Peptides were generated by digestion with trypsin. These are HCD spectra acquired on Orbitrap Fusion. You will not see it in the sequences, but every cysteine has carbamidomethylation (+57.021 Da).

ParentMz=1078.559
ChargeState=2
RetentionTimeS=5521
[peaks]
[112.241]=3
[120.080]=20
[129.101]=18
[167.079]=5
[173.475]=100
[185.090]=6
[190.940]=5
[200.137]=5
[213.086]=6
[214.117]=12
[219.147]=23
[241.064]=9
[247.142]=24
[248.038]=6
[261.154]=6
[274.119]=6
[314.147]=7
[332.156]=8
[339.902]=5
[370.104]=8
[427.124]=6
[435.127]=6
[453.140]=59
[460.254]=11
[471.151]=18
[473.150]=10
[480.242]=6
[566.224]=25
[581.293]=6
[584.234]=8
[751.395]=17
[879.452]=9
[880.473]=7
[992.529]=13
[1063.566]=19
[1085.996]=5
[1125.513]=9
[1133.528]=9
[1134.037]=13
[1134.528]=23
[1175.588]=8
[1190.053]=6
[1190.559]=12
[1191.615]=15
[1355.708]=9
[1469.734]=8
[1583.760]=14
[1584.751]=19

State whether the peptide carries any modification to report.
Modifications to report: none.

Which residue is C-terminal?
Lysine, i.e. K.

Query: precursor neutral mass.
First m/z − 1.00728, then × 2: 2155.103 Da.

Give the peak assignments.
120.08 -> imm. F | 129.10 -> y(1)-H2O | 219.15 -> a(2) | 247.14 -> b(2) | 460.25 -> b(4) | 480.24 -> y(4) | 581.29 -> y(5) | 751.40 -> y(7) | 879.45 -> y(8) | 992.53 -> y(9) | 1063.57 -> y(10) | 1191.62 -> y(11) | 1583.76 -> y(14) | 1584.75 -> y(14) M+1

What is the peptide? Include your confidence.
* FVVNIDNYQALQGLTTTMK (prob. 0.99)